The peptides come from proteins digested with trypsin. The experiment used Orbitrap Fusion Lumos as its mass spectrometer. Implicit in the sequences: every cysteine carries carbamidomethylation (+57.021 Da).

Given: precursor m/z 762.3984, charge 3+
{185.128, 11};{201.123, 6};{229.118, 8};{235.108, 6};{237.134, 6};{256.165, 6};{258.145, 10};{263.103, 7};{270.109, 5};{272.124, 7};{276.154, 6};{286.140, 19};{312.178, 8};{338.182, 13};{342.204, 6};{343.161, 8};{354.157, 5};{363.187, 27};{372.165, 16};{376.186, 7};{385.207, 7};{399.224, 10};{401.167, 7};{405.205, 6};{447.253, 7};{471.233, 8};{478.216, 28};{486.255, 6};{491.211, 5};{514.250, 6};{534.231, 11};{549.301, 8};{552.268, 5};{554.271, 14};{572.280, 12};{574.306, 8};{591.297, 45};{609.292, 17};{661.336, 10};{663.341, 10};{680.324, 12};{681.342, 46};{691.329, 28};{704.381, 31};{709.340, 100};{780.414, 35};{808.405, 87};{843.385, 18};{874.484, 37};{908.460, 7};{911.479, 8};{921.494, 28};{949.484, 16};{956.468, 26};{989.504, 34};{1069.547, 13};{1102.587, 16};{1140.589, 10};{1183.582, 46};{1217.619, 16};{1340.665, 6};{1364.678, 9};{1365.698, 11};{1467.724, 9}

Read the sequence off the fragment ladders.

With m/z 762.3984 and charge 3+, the precursor has a neutral mass of 2284.173 Da.

We read the y series from the C-terminus, starting from water plus a proton (19.018):
y2 276.154: +257.136 = a gap that could be A + W, or E + K, or R + T
y3 363.187: +87.033 = S
y4 478.216: +115.029 = D
y5 591.297: +113.081 = L/I
y6 704.381: +113.084 = L/I
y8 874.484: +170.103 = a gap that could be A + V, or G + L/I
y9 989.504: +115.020 = D
y10 1102.587: +113.083 = L/I
y11 1217.619: +115.032 = D
y12 1364.678: +147.059 = F
Taking the last y ion from MH+ leaves 920.50 = an open gap

The b ions, taken from the N-terminus, build up from a proton (1.007):
b2 235.108: +234.101 = a gap that could be A + Y, or F + S, or H + P
b3 372.165: +137.057 = H
b4 471.233: +99.068 = V
b5 572.280: +101.047 = T
b6 709.340: +137.060 = H
b7 808.405: +99.065 = V
b8 921.494: +113.089 = L/I
b10 1183.582: +262.088 = a gap that could be D + F, or M + M

These steps get as far as <gap 234.101>HVTHVLFDLD<gap 170.103>LLDS<gap 257.136>, leaving the gaps open. L stands for leucine or isoleucine, which have the same mass.

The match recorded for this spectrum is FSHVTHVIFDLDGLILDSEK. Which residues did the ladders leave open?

234.101 = FS (calculated 234.100)
170.103 = GL (calculated 170.106)
257.136 = EK (calculated 257.138)
The peptide's calculated mass is 2284.174 Da.

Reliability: 99%
Fragment matches:
276.15 → y2
363.19 → y3
478.22 → y4
591.30 → y5
704.38 → y6
874.48 → y8
989.50 → y9
1102.59 → y10
1217.62 → y11
1364.68 → y12
1069.55 → y19^2
235.11 → b2
372.17 → b3
471.23 → b4
572.28 → b5
709.34 → b6
808.41 → b7
921.49 → b8
1183.58 → b10
258.15 → y2-18
486.26 → y9-18^2
780.41 → y14-17^2
354.16 → b3-18
554.27 → b5-18
691.33 → b6-18
681.34 → a6
201.12 → internal VT
229.12 → internal DL
237.13 → internal HV
263.10 → internal FD
286.14 → internal LDG
338.18 → internal HVT
376.19 → internal IFD
399.22 → internal LDGL
401.17 → internal DLDG
491.21 → internal FDLD